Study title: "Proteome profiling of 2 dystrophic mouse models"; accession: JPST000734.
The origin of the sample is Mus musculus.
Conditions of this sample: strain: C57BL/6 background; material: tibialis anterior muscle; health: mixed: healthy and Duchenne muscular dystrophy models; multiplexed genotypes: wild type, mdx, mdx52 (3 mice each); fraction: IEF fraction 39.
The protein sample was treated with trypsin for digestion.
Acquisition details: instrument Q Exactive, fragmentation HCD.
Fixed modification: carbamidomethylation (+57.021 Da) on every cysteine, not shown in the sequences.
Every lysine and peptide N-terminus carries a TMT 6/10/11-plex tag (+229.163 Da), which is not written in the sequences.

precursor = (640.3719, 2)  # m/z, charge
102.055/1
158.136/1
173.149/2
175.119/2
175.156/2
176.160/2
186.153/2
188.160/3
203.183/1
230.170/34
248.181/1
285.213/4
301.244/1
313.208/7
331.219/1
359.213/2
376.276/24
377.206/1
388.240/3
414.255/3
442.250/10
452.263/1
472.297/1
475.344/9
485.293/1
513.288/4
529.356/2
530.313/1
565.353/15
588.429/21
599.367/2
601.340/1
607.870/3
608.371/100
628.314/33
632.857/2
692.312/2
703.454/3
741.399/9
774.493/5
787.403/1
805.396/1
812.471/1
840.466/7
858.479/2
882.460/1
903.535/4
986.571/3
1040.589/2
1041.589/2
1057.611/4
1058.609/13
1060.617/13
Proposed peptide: M[+15.9949]EADLVK
Probability: 0.99
Elemental formula: C50[13C]8H100N10[15N]2O17S
Mass error: +2.6 ppm
Backbone bonds with an ion: 6 of 6
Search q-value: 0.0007
Source protein: Glutamine--tRNA ligase (Qars1, Q8BML9)
Position in protein: 181-187
Residues the ladder does not order: none
Interpreted peaks: 102.055: Imm-E; 230.170: tag ion; 376.276: y1; 377.206: b1; 442.250: b2-CH4SO; 475.344: y2; 513.288: b3-CH4SO; 588.429: y3; 608.371: parent-CH4SO++; 628.314: b4-CH4SO; 692.312: b4; 703.454: y4; 741.399: b5-CH4SO; 774.493: y5; 805.396: b5; 840.466: b6-CH4SO; 903.535: y6